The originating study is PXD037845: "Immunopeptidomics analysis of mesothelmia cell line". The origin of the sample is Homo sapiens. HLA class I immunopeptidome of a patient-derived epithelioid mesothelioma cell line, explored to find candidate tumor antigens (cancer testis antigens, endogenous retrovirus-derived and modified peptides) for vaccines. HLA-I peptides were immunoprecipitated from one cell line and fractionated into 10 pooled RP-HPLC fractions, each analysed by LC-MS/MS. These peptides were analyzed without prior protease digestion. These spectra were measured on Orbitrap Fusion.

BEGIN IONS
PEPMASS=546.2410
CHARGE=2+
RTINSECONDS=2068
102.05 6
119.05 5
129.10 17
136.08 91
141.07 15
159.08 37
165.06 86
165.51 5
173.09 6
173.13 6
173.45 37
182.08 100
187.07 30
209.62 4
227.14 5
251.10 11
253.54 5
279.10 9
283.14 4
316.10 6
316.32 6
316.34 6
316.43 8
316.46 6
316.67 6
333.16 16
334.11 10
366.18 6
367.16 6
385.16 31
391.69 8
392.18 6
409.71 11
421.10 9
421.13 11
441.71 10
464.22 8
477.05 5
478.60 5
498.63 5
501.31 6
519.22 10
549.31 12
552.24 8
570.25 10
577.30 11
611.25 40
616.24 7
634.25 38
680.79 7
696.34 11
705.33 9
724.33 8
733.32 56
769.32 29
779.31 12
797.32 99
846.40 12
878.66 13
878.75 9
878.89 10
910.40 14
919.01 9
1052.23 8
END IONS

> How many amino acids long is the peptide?
Residues: 9.

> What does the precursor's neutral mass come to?
1090.467 Da, the result of (m/z minus 1.00728) times 2.

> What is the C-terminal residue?
Y (tyrosine).

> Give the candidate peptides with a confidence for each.
GEM(ox)GKDYIY
Match probability: 99%

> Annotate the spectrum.
mz,ion
102.05,E immonium
136.08,Y immonium
159.08,a2
182.08,y1
187.07,b2
251.10,DY-CO internal
279.10,DY internal
316.10,b3-H2O
333.16,M(ox)GK internal
334.11,b3
392.18,DYI internal
464.22,GKDY internal
519.22,b5
570.25,b6-CH4SO
616.24,b6-H2O
634.25,b6
733.32,b7-CH4SO
769.32,a7
779.31,b7-H2O
797.32,b7
846.40,b8-CH4SO
910.40,b8